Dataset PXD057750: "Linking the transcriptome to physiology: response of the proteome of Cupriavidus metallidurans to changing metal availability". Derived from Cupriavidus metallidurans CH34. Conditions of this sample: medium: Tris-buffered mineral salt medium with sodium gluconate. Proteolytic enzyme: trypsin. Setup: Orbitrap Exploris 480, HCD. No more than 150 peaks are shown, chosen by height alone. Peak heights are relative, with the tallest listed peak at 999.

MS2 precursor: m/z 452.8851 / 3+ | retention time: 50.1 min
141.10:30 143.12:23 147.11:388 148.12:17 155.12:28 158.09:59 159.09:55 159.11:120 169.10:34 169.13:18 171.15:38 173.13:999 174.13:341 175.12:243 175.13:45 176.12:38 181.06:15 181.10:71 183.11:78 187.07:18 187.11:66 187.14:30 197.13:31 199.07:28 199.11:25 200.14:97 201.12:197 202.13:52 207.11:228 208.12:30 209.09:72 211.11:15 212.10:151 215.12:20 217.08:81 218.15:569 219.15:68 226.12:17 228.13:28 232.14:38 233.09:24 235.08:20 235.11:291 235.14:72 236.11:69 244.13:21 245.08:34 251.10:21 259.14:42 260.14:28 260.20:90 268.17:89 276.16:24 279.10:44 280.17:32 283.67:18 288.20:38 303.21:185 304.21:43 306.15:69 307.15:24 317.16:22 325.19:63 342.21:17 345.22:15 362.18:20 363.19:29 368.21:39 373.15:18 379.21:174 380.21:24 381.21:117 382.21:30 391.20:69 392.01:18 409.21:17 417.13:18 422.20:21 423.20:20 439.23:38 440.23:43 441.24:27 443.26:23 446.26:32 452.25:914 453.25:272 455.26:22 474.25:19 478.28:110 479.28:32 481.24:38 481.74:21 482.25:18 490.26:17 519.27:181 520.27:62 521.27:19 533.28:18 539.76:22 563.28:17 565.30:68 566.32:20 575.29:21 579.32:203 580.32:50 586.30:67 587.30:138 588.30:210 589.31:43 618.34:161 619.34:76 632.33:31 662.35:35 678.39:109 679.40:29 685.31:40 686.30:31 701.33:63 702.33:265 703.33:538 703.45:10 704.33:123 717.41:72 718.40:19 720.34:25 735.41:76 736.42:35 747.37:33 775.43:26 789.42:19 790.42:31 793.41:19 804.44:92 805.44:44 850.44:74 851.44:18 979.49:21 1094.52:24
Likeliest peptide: VYDEDGLFDKR [90%]
Mods: none | Molecular formula: C60H89N15O21 | Theoretical neutral mass: 1355.6357 Da | Error: -1.7 ppm | Matched intensity: 11% | Bonds covered: 8 of 10 | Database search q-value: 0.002 | Protein match: Glutamate synthase [NADPH] large chain (gltB, Q1LI91) | Observed mass: 1355.633 Da | Peptide ends: one end was not made by the enzyme
Labelled peaks: 175.12 -> y1, 303.21 -> y2, 565.30 -> y4, 678.39 -> y5, 735.41 -> y6, 368.21 -> y6^2+, 850.44 -> y7, 979.49 -> y8, 1094.52 -> y9, 158.09 -> y1-NH3, 717.41 -> y6-H2O, 718.40 -> y6-NH3, 481.24 -> y8-H2O^2+, 235.14 -> a2, 176.12 -> y1 isotope, 481.74 -> y8-H2O^2+ isotope, 679.40 -> y5 isotope, 736.42 -> y6 isotope, 851.44 -> y7 isotope